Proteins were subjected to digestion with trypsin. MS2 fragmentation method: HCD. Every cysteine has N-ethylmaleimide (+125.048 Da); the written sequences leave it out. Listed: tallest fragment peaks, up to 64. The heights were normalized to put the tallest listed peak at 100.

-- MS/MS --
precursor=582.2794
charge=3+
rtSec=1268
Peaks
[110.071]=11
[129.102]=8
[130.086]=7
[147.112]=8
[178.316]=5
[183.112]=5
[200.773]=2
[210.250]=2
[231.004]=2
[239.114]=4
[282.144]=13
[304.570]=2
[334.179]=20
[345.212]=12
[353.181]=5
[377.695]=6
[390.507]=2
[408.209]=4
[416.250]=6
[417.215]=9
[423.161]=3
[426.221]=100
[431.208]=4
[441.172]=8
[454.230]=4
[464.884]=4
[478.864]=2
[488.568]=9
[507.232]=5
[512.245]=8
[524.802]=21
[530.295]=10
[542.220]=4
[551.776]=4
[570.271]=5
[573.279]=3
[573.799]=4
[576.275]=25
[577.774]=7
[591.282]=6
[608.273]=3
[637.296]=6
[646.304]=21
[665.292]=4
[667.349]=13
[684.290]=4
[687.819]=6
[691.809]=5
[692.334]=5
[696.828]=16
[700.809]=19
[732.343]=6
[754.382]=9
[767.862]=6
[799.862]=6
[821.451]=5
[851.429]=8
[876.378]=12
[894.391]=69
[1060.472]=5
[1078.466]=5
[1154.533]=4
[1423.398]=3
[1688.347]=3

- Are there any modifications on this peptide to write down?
  Yes, it bears cyclisation to pyroglutamate on the N-terminus.

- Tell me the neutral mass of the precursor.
  That works out to 1743.816 Da: (m/z − 1.00728) × 3.

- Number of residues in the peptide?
  Length: 17 residues.

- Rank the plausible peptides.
  1. [Gln->pyro-Glu]-QVAATHTSDPSHNAPTK (near certain, 99%)

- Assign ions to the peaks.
  147.112  y1
345.212  y3
416.250  y4
530.295  y5
667.349  y6
334.179  y6++
754.382  y7
377.695  y7++
851.429  y8
426.221  y8++
1154.533  y11
577.774  y11++
646.304  y12++
696.828  y13++
732.343  y14++
488.568  y14+++
767.862  y15++
512.245  y15+++
282.144  b3
353.181  b4
454.230  b5
591.282  b6
692.334  b7
894.391  b9
1078.466  b11
608.273  b12++
665.292  b13++
700.809  b14++
799.862  b16++
129.102  y1-H2O
130.086  y1-NH3
417.215  y8-H2O++
637.296  y12-H2O++
687.819  y13-H2O++
573.279  b6-H2O
876.378  b9-H2O
1060.472  b11-H2O
691.809  b14-H2O++
183.112  a2
576.275  prec-H2O+++
239.114  internal TH
441.172  internal HTSD
507.232  internal PSHNA
110.071  immonium H